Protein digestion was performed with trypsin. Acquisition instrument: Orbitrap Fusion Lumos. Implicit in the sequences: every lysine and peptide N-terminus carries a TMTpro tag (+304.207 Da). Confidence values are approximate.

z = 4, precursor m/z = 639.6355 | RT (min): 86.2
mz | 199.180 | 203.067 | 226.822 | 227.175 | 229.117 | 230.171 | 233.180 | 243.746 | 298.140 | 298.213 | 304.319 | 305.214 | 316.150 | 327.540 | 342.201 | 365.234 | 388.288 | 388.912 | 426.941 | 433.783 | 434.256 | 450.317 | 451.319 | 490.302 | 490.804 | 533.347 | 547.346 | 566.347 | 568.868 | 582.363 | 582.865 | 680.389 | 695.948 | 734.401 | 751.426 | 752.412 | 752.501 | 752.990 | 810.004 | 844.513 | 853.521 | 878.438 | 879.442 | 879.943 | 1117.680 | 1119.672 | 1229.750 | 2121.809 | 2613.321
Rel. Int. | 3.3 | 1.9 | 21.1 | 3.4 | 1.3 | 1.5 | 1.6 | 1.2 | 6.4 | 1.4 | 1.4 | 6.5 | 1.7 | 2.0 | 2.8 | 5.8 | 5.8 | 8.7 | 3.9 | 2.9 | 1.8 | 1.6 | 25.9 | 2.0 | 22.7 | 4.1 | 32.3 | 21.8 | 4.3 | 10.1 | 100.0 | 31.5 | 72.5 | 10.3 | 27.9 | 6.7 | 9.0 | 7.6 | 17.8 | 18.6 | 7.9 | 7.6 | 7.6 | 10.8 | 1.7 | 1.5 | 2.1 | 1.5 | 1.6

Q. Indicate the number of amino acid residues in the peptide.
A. 15 residues long.

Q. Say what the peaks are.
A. y1 +K 451.319, y2 +D 566.347, y3 +N 680.389, y4 +A 751.426, b1 +E 434.256, b2++ +K 433.783, b3++ +N 490.804, b4++ +L 547.346, b5++ +A 582.865, b7++ +LL 695.948, b9++ +LD 810.004, b10++ +S 853.521, y4-NH3 734.401, b10-H2O++ 844.513, internal LL-CO 199.180, internal DS 203.067, internal LL 227.175, internal LD 229.117, internal LDS-H2O 298.140, internal LAL 298.213, internal LDS 316.150, internal LLD 342.201, intact tag 305.214

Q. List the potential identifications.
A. EKNLALLLDSVANDK (confidence 99%)

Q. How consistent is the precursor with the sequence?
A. The deviation from the calculated m/z of 639.6361 is -0.9 ppm.

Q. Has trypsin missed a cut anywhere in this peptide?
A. Yes; the enzyme missed 1, after K2.

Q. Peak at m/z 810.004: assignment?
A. Peak m/z 810.004 -> b9++: the first 9 residues (EKNLALLLD), charge 2+.

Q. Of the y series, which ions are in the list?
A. y1, y2, y3 and y4.